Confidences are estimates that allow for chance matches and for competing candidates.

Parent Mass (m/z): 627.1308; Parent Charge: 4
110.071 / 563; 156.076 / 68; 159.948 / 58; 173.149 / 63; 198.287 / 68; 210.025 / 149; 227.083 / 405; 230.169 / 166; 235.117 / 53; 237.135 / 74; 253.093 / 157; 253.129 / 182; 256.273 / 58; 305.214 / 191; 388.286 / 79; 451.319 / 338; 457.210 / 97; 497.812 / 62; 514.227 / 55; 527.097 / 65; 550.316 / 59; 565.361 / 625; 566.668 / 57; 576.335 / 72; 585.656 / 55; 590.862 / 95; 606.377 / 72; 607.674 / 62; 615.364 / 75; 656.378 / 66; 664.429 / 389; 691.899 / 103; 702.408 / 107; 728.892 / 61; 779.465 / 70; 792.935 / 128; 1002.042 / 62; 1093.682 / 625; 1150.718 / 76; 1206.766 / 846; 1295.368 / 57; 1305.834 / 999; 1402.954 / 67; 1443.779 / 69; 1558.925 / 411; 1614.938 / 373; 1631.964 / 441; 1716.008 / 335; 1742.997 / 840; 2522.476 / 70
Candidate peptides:
1) (+304.21)-EK(+304.21)QVLVHDGQVVNK(+304.21) 99%
Chemical formula: C93[13C]21H192N24[15N]6O31 | Calculated monoisotopic mass: 2504.4896 Da | Precursor error: +1.8 ppm | Intensity explained: 60% | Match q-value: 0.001 | Precursor neutral mass: 2504.494 Da
Labelled peaks:
mz,ion
110.071,immonium H
237.135,int. VH
253.093,int. HD
305.214,whole tag
451.319,y1+
497.812,b3++
565.361,y2+
664.429,y3+
779.465,b8++
1093.682,b4+
1206.766,b5+
1305.834,b6+
1614.938,b9+
1742.997,b10+

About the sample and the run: The proteins were cleaved with trypsin. Measurements were performed with Orbitrap Exploris 480 as the instrument. Multiply charged fragments may be listed at their singly charged m/z, since the data were charge-deconvoluted.